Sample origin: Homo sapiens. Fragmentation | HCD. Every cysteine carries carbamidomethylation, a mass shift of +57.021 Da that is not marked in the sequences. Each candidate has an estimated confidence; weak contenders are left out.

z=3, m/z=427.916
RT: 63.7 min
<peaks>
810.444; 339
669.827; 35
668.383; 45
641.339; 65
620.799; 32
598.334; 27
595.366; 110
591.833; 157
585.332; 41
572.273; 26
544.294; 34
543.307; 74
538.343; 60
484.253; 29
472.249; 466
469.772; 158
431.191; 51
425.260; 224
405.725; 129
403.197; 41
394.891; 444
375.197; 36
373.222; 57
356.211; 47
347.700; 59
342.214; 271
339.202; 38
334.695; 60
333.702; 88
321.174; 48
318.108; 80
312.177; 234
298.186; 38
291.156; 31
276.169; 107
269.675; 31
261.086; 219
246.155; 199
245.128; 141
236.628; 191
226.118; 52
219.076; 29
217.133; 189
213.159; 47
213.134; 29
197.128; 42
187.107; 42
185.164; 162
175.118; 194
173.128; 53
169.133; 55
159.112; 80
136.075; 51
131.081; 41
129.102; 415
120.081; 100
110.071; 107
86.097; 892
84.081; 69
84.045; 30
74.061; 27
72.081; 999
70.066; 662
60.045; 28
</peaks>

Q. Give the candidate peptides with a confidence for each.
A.
* VPFKPQIPEAR (0.99)

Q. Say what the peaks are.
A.
| m/z | ion |
|---|---|
| 70.066 | imm(P) |
| 72.081 | imm(V) |
| 84.045 | imm(E-18) |
| 84.081 | imm(K-17) |
| 86.097 | imm(L/I) |
| 120.081 | imm(F) |
| 169.133 | a2 |
| 175.118 | y1 |
| 197.128 | b2 |
| 217.133 | int(PF-28) |
| 226.118 | int(PQ) |
| 236.628 | y4^2+ |
| 245.128 | int(PF) |
| 246.155 | y2 |
| 276.169 | b5-18^2+ |
| 339.202 | int(PQI) |
| 373.222 | int(PFK) |
| 375.197 | y3 |
| 394.891 | y10^3+ |
| 405.725 | y7^2+ |
| 469.772 | y8^2+ |
| 472.249 | y4 |
| 543.307 | y9^2+ |
| 585.332 | y5 |
| 591.833 | y10^2+ |
| 598.334 | int(PFKPQ) |
| 810.444 | y7 |